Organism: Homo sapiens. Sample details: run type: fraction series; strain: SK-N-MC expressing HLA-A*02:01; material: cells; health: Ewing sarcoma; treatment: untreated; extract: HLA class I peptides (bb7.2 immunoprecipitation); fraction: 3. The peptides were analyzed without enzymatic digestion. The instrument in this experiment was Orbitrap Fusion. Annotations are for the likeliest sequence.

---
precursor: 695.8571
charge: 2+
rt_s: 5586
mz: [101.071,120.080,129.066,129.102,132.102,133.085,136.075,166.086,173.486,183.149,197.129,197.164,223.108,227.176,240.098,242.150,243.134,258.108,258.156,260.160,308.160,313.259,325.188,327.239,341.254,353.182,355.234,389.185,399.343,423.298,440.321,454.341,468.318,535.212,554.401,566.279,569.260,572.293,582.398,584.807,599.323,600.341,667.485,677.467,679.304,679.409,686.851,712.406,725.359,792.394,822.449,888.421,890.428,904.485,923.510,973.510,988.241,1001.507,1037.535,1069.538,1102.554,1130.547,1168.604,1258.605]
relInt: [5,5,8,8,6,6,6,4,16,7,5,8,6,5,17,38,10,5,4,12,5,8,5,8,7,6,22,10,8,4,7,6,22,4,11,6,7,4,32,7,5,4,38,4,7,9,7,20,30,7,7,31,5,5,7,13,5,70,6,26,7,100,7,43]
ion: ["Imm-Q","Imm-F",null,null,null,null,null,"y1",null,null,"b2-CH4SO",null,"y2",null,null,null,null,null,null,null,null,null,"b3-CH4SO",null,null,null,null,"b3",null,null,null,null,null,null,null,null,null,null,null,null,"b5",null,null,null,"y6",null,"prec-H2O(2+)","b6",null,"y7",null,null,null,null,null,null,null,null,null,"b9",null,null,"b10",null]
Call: M(ox)LQPLLDNQVGF [strong, 90%]
PTMs: oxidation on M1 | Calculated monoisotopic mass: 1389.6962 Da | Mass error: +2.4 ppm | Intensity explained: 14% | Cleavages seen: 6 of 11 | Source protein: Proteasome subunit beta type-1 (PSMB1, P20618) | Taxon: Homo sapiens | Residues whose order the peaks leave open: M1-Q3, P4-L5, D7-Q9